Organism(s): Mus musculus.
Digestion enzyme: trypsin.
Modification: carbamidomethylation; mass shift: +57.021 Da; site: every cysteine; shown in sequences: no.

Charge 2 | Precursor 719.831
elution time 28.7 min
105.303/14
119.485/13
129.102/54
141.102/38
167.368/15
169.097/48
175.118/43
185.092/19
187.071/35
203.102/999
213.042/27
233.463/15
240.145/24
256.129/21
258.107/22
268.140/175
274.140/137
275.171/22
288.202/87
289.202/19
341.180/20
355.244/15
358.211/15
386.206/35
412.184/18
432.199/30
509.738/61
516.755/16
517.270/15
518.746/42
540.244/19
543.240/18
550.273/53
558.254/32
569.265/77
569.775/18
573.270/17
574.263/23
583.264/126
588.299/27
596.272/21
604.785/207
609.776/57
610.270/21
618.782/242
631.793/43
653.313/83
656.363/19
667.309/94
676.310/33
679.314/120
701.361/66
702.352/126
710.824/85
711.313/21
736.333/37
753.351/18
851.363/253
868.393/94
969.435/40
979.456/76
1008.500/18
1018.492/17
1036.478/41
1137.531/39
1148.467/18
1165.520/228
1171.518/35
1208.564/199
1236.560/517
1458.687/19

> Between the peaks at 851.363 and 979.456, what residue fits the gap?
Spacing 128.093 -> lysine (K), residue mass 128.095.

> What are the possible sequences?
[-17.0265]-QRPGQEGDKGEAPS, probability 99%

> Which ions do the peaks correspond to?
internal AP-CO at 141.102, internal AP at 169.097, y2-H2O at 185.092, internal EG at 187.071, y2 at 203.102, a2 at 240.145, y3-H2O at 256.129, internal QE at 258.107, b2 at 268.140, y3 at 274.140, internal KGEA at 386.206, internal PGQE at 412.184, b10-H2O²⁺ at 509.738, b10²⁺ at 518.746, b5 at 550.273, b11-H2O²⁺ at 574.263, b11²⁺ at 583.264, y6 at 588.299, b12-H2O²⁺ at 609.776, b12-NH3²⁺ at 610.270, b12²⁺ at 618.782, b13²⁺ at 667.309, b6 at 679.314, prec-H2O²⁺ at 710.824, prec-NH3²⁺ at 711.313, b7 at 736.333, b8 at 851.363, b9 at 979.456, b10 at 1036.478, a11 at 1137.531, b11 at 1165.520, y12 at 1171.518, a12 at 1208.564, b12 at 1236.560

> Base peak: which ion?
m/z 203.102 is due to y2, that is, the last 2 residues (PS), charge 1+.